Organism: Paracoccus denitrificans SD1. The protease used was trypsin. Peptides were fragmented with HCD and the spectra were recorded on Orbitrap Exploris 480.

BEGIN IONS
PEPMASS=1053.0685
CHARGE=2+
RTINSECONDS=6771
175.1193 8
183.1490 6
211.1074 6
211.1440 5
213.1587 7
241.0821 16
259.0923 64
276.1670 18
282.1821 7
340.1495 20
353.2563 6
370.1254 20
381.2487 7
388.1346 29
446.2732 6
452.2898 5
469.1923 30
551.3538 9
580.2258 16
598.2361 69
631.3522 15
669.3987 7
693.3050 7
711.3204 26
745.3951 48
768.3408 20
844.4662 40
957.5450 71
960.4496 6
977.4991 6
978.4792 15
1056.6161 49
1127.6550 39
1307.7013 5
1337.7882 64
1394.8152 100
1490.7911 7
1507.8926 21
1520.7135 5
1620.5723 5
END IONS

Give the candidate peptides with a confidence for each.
{"(pyro)-QVEEELGPIAVLVNNAGITR": "99%"}

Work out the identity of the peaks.
175.1193 (y(1)), 183.1490 (internal PI-CO), 211.1074 (b(2)), 211.1440 (internal PI), 213.1587 (internal VL), 241.0821 (internal EE-H2O), 259.0923 (internal EE), 276.1670 (y(2)), 282.1821 (internal PIA), 340.1495 (b(3)), 370.1254 (internal EEE-H2O), 381.2487 (internal LGPI), 388.1346 (internal EEE), 446.2732 (y(4)), 469.1923 (b(4)), 580.2258 (b(5)-H2O), 598.2361 (b(5)), 631.3522 (y(6)), 669.3987 (y(13)²⁺), 693.3050 (b(6)-H2O), 711.3204 (b(6)), 745.3951 (y(7)), 768.3408 (b(7)), 844.4662 (y(8)), 957.5450 (y(9)), 978.4792 (b(9)), 1056.6161 (y(10)), 1127.6550 (y(11)), 1337.7882 (y(13)), 1394.8152 (y(14)), 1507.8926 (y(15))

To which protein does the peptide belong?
Acetoacetyl-CoA reductase (phaB, P50204), residues 68 to 87.